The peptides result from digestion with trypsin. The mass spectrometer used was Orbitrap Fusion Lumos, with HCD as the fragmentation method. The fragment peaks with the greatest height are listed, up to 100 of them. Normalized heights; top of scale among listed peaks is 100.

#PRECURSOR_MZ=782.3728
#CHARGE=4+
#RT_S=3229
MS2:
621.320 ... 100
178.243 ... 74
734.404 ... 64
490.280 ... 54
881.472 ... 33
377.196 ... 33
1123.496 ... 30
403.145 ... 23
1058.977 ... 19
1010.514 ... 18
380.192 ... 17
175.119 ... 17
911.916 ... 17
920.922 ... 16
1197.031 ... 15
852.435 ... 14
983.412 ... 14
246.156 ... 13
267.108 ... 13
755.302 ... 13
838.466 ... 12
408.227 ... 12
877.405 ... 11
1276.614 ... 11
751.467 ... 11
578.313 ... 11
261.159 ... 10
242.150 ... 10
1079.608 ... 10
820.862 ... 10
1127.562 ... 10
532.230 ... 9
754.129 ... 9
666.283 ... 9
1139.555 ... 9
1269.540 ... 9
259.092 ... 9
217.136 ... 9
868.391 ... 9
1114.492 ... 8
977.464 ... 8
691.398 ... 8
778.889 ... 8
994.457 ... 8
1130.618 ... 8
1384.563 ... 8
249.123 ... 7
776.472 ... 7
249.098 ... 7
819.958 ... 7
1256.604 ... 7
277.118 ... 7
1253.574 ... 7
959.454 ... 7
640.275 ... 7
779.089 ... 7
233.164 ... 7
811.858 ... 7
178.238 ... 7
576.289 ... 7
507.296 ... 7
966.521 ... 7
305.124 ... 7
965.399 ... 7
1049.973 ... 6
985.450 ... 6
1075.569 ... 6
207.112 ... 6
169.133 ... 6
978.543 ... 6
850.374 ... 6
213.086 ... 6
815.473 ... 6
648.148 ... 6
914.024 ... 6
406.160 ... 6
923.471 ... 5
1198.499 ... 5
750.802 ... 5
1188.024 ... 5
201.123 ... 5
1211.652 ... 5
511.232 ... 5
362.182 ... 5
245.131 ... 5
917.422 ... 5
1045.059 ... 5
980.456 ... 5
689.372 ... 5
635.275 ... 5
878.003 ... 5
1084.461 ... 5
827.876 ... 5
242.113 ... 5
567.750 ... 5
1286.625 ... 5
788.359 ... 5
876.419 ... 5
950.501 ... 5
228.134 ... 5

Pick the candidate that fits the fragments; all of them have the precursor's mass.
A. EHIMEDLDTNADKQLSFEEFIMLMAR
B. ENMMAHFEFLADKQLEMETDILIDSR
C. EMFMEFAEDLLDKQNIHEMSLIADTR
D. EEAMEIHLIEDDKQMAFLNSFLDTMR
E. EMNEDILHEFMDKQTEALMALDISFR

EHIMEDLDTNADKQLSFEEFIMLMAR, labeled A.

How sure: secure
Peaks accounted for: 175.119 is y1, 246.156 is y2, 377.196 is y3, 490.280 is y4, 621.320 is y5, 734.404 is y6, 881.472 is y7, 1010.514 is y8, 1139.555 is y9, 1286.625 is y10, 267.108 is b2, 380.192 is b3, 511.232 is b4, 640.275 is b5, 755.302 is b6, 868.391 is b7, 983.412 is b8, 1084.461 is b9, 1198.499 is b10, 1269.540 is b11, 635.275 is b11++, 1384.563 is b12, 820.862 is b14++, 877.405 is b15++, 920.922 is b16++, 994.457 is b17++, 1058.977 is b18++, 1123.496 is b19++, 1197.031 is b20++, 1253.574 is b21++, 917.422 is b23+++, 249.098 is b2-H2O, 362.182 is b3-H2O, 850.374 is b7-H2O, 965.399 is b8-H2O, 811.858 is b14-H2O++, 911.916 is b16-H2O++, 985.450 is b17-H2O++, 1049.973 is b18-H2O++, 1114.492 is b19-H2O++, 1188.024 is b20-H2O++, 201.123 is internal-LS, 217.136 is internal-IM-CO, 233.164 is internal-FI-CO, 242.150 is internal-QL, 245.131 is internal-IM, 249.123 is internal-FE-CO, 259.092 is internal-EE, 261.159 is internal-FI, 277.118 is internal-FE, 406.160 is internal-FEE